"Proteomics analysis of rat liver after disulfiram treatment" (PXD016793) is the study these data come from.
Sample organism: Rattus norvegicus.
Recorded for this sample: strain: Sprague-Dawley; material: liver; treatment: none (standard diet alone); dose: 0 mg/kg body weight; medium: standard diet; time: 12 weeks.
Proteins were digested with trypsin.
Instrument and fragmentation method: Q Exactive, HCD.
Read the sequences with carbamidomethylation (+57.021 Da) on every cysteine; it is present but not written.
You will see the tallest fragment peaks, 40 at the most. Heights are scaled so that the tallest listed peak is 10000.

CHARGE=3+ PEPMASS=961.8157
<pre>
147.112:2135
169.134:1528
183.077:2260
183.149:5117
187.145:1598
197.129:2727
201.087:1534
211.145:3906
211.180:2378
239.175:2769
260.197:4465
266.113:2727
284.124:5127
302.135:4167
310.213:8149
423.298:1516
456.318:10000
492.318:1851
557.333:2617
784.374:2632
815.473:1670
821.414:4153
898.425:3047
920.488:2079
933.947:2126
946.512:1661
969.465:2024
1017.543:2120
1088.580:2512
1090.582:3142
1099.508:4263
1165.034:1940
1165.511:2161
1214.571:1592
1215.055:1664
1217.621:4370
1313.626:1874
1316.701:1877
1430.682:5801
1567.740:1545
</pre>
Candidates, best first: {"[-18.0106]-ELFESDLDRITEHVEAAMEMVPVLK": "tentative, 50%"}
Observed mass: 2882.425 Da
Fragment ions:
ion	m/z
y(4)	456.318
int PVL	310.213
b(12)	1430.682
y(2)	260.197
y(11)	1217.621
b(19)²⁺	1099.508
b(15)²⁺	898.425
a(2)	197.129
b(13)²⁺	784.374
y(10)	1088.580
int EA-H2O	183.077
y(1)	147.112
b(16)²⁺	933.947
y(9)	1017.543
b(17)²⁺	969.465
b(20)²⁺	1165.034
y(12)	1316.701
y(7)	815.473
y(8)	946.512
b(21)²⁺	1214.571
b(13)	1567.740
int EA	201.087